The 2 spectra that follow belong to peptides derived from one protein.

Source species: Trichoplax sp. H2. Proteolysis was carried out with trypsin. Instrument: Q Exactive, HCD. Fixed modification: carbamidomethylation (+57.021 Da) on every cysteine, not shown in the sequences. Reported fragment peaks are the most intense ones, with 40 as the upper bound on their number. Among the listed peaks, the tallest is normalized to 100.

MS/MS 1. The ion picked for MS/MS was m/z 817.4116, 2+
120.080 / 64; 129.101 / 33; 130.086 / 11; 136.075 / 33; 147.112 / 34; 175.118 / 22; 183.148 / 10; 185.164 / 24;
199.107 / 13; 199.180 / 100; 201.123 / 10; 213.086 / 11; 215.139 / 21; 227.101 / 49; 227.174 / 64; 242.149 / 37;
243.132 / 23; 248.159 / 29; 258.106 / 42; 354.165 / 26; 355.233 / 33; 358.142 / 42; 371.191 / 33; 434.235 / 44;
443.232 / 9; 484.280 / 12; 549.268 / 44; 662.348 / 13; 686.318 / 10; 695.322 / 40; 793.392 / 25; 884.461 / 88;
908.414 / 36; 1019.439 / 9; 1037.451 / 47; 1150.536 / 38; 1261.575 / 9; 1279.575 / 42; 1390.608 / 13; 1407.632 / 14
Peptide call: ILQELEDMIDWTK
Probability: 99%
Assignments:
* 129.101 = y1-H2O+
* 130.086 = y1-NH3+
* 147.112 = y1+
* 199.180 = a2+
* 215.139 = int EL-CO
* 227.174 = b2+
* 242.149 = int LQ
* 243.132 = int EL
* 248.159 = y2+
* 258.106 = int QE
* 355.233 = b3+
* 371.191 = int LQE
* 434.235 = y3+
* 484.280 = b4+
* 549.268 = y4+
* 662.348 = y5+
* 695.322 = y11-H2O++
* 793.392 = y6+
* 908.414 = y7+
* 1019.439 = y8-H2O+
* 1037.451 = y8+
* 1150.536 = y9+
* 1261.575 = y10-H2O+
* 1279.575 = y10+
* 1390.608 = y11-NH3+
* 1407.632 = y11+

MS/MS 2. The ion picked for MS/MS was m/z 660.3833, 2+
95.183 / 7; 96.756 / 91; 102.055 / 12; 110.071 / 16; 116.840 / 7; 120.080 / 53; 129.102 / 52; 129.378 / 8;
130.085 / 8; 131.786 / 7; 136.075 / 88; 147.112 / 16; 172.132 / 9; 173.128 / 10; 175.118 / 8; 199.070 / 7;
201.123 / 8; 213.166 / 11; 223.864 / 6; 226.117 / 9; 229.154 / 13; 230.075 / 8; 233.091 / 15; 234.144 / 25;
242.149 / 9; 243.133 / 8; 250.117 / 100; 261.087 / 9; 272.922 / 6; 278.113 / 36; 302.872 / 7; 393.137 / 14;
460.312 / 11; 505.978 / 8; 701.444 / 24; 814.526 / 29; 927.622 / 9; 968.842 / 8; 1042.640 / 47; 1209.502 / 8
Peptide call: NYDLLLQLLSK
Probability: 99%
Assignments:
* 129.102 = y1-H2O+
* 130.085 = y1-NH3+
* 136.075 = imm(Y)
* 147.112 = y1+
* 173.128 = int LS-CO
* 201.123 = int LS
* 234.144 = y2+
* 242.149 = int LQ
* 250.117 = a2+
* 261.087 = b2-NH3+
* 278.113 = b2+
* 393.137 = b3+
* 460.312 = y4+
* 701.444 = y6+
* 814.526 = y7+
* 927.622 = y8+
* 1042.640 = y9+

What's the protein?
Spectrin beta chain (TRIADDRAFT_32414, B3SAT8, Trichoplax adhaerens).